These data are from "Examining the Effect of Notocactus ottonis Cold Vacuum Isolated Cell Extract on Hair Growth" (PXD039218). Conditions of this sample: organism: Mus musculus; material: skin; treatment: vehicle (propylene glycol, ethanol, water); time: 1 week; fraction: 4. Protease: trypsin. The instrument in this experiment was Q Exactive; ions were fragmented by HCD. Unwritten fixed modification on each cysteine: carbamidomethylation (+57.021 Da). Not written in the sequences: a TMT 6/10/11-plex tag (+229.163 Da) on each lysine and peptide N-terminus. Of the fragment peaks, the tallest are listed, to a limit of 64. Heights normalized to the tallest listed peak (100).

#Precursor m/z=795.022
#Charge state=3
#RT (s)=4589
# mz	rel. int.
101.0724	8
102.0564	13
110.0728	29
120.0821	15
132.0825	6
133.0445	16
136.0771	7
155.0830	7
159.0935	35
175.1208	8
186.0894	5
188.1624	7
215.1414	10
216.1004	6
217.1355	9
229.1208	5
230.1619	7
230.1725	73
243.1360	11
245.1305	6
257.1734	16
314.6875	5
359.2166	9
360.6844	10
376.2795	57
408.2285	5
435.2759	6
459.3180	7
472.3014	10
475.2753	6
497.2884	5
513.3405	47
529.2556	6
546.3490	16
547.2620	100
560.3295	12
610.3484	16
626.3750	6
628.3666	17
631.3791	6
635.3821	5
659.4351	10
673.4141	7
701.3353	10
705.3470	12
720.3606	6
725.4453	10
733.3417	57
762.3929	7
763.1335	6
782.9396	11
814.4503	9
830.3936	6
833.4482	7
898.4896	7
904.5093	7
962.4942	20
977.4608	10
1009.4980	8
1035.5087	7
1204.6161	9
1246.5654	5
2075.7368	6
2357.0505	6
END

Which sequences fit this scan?
DSDWPFCSDDDWN(deam)HK (prob. 99%)

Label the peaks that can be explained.
ion	m/z
imm(H)	110.0728
imm(F)	120.0821
imm(C(cam))	133.0445
imm(W)	159.0935
internal PF-CO	217.1355
intact tag	230.1725
internal PF	245.1305
y2++	257.1734
y3++	314.6875
y1	376.2795
y2	513.3405
b3-H2O	529.2556
b3	547.2620
y3	628.3666
a4	705.3470
b4	733.3417
y4	814.4503
b5	830.3936
b6	977.4608
y8	1246.5654

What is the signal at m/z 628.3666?
The peak at m/z 628.3666 is assigned to y3, which represents the last 3 residues (NHK), charge 1+.

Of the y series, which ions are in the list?
y1, y2, y3, y4 and y8.